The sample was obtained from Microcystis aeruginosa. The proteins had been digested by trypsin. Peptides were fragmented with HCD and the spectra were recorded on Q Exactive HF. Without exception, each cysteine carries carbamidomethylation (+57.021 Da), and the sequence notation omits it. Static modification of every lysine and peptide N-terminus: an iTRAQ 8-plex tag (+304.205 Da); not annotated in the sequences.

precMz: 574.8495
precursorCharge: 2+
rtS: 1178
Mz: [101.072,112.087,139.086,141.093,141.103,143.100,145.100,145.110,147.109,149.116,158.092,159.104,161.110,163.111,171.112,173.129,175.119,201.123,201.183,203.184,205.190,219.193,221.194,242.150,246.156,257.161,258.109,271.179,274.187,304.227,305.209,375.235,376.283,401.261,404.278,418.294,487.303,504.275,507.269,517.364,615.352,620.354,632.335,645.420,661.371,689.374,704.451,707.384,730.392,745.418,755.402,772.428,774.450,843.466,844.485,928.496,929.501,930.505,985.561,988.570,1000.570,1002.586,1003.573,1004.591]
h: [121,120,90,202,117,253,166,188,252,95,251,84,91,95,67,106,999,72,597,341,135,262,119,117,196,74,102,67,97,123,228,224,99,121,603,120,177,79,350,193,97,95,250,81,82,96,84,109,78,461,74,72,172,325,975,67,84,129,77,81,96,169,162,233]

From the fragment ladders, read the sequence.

Neutral precursor mass: 1147.684 Da, from m/z 574.8495 at charge 2+.

y series, read from the C-terminus, beginning at water plus a proton (19.018):
y1 175.119: +156.101 = R
y2 274.187: +99.068 = V
y3 375.235: +101.048 = T
y4 504.275: +129.040 = E
y5 632.335: +128.060 = Q
y6 745.418: +113.083 = L/I
Last y ion to MH+: 403.27 = V with the terminal +304.21

The b series goes from the N-terminus, and its starting value is a proton (1.007):
b1 404.278: +403.271 = V with the terminal +304.21
b2 517.364: +113.086 = L/I
b3 645.420: +128.056 = Q

Match: VIQETVR, calculated mass 1147.687 Da. Caveat: nothing in these steps tells L from I.

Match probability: 0.99
Explained peaks:
- 101.072: Imm-Q
- 112.087: Imm-R-NH3
- 158.092: y1-NH3
- 175.119: y1
- 257.161: y2-NH3
- 274.187: y2
- 305.209: cleaved tag
- 375.235: y3
- 376.283: a1
- 404.278: b1
- 504.275: y4
- 517.364: b2
- 632.335: y5
- 645.420: b3
- 745.418: y6